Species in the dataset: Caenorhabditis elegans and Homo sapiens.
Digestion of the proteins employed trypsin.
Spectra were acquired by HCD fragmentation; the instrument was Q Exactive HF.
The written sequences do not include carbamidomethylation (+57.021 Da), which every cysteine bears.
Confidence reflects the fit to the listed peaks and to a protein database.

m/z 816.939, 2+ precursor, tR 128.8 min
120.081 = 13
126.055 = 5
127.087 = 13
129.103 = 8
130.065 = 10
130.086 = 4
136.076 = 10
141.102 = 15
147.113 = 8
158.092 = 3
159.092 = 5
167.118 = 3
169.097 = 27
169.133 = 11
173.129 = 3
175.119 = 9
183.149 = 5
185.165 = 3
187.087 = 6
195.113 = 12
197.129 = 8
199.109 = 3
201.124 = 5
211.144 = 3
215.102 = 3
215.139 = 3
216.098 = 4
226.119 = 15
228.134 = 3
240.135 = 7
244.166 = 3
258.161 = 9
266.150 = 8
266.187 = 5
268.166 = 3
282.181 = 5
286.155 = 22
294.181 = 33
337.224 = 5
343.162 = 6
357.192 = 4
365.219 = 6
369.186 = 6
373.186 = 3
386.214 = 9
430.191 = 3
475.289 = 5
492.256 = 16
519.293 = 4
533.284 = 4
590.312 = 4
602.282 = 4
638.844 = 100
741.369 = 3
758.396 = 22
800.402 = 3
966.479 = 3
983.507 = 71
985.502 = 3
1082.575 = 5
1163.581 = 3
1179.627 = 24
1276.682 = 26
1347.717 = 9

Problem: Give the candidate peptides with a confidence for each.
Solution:
* VWAPPVPQPQFPNR	99%

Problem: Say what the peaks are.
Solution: 175.12 (y1), 386.21 (y3), 533.28 (y4), 758.40 (y6), 983.51 (y8), 492.26 (y8^2), 1082.58 (y9), 1179.63 (y10), 590.31 (y10^2), 1276.68 (y11), 638.84 (y11^2), 1347.72 (y12), 286.16 (b2), 357.19 (b3), 158.09 (y1-NH3), 369.19 (y3-NH3), 741.37 (y6-NH3), 966.48 (y8-NH3), 258.16 (a2), 141.10 (internal-AP-CO), 167.12 (internal-PP-CO), 169.10 (internal-AP), 169.13 (internal-PV-CO), 195.11 (internal-PP), 197.13 (internal-PV), 226.12 (internal-PQ), 266.15 (internal-APP), 294.18 (internal-PPV), 365.22 (internal-APPV), 373.19 (internal-PQF), 519.29 (internal-PPVPQ), 120.08 (Imm-F), 159.09 (Imm-W)

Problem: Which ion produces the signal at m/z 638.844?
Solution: mz=638.844; ion=y11^2; description=the last 11 residues (PPVPQPQFPNR), charge 2+